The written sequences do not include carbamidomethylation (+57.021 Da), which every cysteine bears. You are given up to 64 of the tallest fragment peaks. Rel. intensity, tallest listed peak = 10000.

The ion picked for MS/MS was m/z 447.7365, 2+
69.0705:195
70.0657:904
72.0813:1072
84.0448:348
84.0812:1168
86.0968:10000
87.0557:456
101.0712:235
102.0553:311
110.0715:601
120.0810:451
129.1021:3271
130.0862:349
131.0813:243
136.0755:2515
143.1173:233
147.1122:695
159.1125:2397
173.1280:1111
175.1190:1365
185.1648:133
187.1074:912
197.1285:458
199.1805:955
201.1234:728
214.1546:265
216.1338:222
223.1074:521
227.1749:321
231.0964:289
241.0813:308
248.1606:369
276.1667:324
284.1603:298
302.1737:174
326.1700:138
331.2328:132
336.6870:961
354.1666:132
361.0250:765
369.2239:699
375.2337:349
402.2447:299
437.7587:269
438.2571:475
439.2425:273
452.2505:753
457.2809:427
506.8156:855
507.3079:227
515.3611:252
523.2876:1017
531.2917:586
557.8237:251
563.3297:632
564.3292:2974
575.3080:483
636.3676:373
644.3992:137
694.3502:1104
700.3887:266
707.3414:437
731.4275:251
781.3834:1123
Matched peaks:
y1	175.12
y3	402.24
y4	531.29
y5	694.35
y6	781.38
b2	201.12
a2	173.13
imm(E-H2O)	84.04
imm(L/I)	86.10
imm(N)	87.06
imm(E)	102.06
imm(Y)	136.08
Sequence: ISYENLR
ID confidence: secure
Alternatives: -
Elemental formula: C39H63N11O13
Bond coverage: 5 of 6
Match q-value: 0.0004
Protein match: Cullin-5 (A0A7M7Q9J5)
Organism: Nasonia vitripennis
Precursor neutral mass: 893.458 Da
Order taken from the database: N5-L6

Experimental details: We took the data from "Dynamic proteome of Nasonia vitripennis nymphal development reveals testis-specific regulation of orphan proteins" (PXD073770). In terms of species, the sample is from Nasonia vitripennis. The proteins were cleaved with trypsin. Instrument for these spectra: Q Exactive HF.